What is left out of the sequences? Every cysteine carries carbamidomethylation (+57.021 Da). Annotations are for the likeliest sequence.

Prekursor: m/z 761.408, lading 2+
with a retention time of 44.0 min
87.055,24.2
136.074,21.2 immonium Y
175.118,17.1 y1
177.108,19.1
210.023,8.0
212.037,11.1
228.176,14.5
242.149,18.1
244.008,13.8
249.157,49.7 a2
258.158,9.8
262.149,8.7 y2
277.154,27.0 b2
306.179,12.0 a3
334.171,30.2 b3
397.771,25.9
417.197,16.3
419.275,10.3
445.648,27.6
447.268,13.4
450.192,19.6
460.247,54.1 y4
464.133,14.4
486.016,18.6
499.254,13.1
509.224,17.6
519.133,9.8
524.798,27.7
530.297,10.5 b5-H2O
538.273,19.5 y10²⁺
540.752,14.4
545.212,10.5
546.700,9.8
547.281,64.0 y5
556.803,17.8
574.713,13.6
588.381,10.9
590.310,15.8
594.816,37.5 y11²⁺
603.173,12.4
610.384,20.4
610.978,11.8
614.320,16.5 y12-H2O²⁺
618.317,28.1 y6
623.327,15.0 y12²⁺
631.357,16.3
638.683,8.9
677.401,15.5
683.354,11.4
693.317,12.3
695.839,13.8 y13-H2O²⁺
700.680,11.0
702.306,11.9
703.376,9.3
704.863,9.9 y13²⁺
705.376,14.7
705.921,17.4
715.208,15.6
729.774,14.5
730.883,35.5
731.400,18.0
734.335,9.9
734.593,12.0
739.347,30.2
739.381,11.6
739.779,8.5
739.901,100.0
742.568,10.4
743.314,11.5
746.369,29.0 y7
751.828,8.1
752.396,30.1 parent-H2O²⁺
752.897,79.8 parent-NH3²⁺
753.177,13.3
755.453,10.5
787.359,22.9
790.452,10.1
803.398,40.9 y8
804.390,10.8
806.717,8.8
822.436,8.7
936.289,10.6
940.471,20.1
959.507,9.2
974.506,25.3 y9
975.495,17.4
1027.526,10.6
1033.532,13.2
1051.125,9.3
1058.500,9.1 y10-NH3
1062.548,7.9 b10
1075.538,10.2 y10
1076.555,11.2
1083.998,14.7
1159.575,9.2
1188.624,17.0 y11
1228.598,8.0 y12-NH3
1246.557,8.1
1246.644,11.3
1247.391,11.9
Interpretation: IYGLTK[Carbamyl]GQASPTSR
Match probability: 0.90
Chemical formula: C65H108N20O22
Matched intensity: 38%
Bonds covered: 12 of 13
Source protein: 2-oxoacid ferredoxin oxidoreductase (korB, I3R2X2)
Protein's organism: Haloferax mediterranei
Order not shown by the fragments: P11-T12

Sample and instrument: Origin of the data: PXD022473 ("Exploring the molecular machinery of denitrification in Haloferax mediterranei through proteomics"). The material is from Haloferax mediterranei ATCC 33500. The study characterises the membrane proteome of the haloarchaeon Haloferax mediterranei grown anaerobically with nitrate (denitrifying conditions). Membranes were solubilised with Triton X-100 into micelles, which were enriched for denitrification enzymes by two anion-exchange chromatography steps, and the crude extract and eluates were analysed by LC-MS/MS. Sample details: strain: R-4 (ATCC 33500); material: membrane fraction (detergent micelles); genotype: wild type; treatment: anaerobic with 50 mM nitrate (denitrifying); time: 6 days anaerobic incubation; medium: 20% salt water with 0.5% yeast extract; extract: Triton X-100 solubilised membrane proteins; method: reversed-phase peptide LC, positive ESI QTOF, Auto MS/MS. The sample was digested using trypsin. Fragmentation by CID.